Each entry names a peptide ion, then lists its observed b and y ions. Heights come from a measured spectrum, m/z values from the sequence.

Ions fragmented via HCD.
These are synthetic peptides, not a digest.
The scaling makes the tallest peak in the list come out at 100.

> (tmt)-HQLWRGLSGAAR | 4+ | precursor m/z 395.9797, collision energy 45
175.119 100.0 [y1]
367.229 85.0 [b1]
374.215 38.0 [y4]
184.118 37.0 [b1^2]
461.247 34.0 [y5]
631.352 33.0 [y7]
495.288 31.0 [b2]
246.156 28.0 [y2]
317.193 14.0 [y3]
248.147 11.0 [b2^2]
608.372 11.0 [b3]
487.270 9.0 [y9^2]
574.331 6.0 [y6]
316.180 5.0 [y7^2]
394.230 4.0 [y8^2]
475.780 3.0 [b5^2]
504.290 3.0 [b6^2]
794.451 3.0 [b4]
304.690 2.0 [b3^2]
397.729 2.0 [b4^2]
543.812 2.0 [y10^2]

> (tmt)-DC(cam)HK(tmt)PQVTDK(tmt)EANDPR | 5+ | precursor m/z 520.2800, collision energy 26
272.172 100.0 [y2]
500.276 65.0 [b4^2]
175.119 16.0 [y1]
408.890 16.0 [b6^3]
333.853 11.0 [b4^3]
321.647 9.0 [b3^2]
345.197 9.0 [b1]
505.228 7.0 [b2]
441.913 4.0 [b7^3]
513.938 3.0 [b9^3]
366.204 2.0 [b5^3]
529.793 1.0 [y7^2]

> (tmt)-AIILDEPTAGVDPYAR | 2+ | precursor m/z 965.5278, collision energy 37
506.272 100.0 [y4]
414.291 26.0 [b2]
755.486 24.0 [b5]
301.207 21.0 [b1]
527.375 19.0 [b3]
884.529 14.0 [b6]
175.119 10.0 [y1]
1046.526 10.0 [y10]
1175.569 9.0 [y11]
640.460 6.0 [b4]
1424.783 6.0 [b12]
1290.596 4.0 [y12]
1403.680 4.0 [y13]
1210.688 3.0 [b10]
1516.764 3.0 [y14]
246.156 2.0 [y2]
777.389 2.0 [y7]
1629.848 2.0 [y15]
949.474 1.0 [y9]
1082.630 1.0 [b8]
1153.667 1.0 [b9]

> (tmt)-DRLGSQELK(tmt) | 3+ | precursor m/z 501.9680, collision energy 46
376.276 100.0 [y1]
489.360 58.0 [y2]
618.402 28.0 [y3]
345.197 27.0 [b1]
508.272 27.0 [b7^2]
251.153 20.0 [b2^2]
443.751 15.0 [b6^2]
1015.537 14.0 [b7]
758.436 13.0 [b5]
502.303 12.0 [y7^2]
501.298 9.0 [b2]
1003.599 9.0 [y7]
886.494 8.0 [b6]
890.514 8.0 [y6]
379.722 7.0 [b5^2]
580.353 6.0 [y8^2]
746.461 6.0 [y4]
564.814 5.0 [b8^2]
336.206 4.0 [b4^2]
1128.621 3.0 [b8]
614.382 2.0 [b3]
307.695 1.0 [b3^2]